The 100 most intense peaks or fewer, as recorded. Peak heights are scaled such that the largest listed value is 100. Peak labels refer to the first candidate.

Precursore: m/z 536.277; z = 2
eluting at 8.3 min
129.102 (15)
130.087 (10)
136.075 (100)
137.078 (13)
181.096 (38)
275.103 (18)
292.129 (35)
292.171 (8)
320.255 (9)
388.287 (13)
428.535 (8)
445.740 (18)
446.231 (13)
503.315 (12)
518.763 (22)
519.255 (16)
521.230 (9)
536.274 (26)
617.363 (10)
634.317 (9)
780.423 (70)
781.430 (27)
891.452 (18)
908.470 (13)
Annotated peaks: y1-H2O (129.102); y1-NH3 (130.087); imm Y (136.075); imm Y isotope (137.078); b2-NH3 (275.103); b2 (292.129); y3 (388.287); y7-H2O^2 (445.740); y7-NH3^2 (446.231); y4 (503.315); internal YNDK (521.230); parent^2 (536.274); y5 (617.363); y6 (780.423); y6 isotope (781.430); y7-NH3 (891.452); y7 (908.470)
First choice: YQYNDKLK - firm, 99%
PTMs: none
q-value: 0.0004
Species: Eubacterium maltosivorans
Order not shown by the fragments: K6-K8

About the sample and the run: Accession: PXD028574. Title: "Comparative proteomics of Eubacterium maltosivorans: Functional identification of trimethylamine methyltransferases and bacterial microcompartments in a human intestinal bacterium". The sample was prepared from Eubacterium maltosivorans. The sample: material: cells; medium: basal medium with 2.5 g/L peptone and 2.5 g/L yeast extract; treatment: betaine; dose: 20 mM; time: late exponential phase. The digest was prepared with trypsin. Spectra were recorded on Orbitrap Exploris 480 using HCD fragmentation.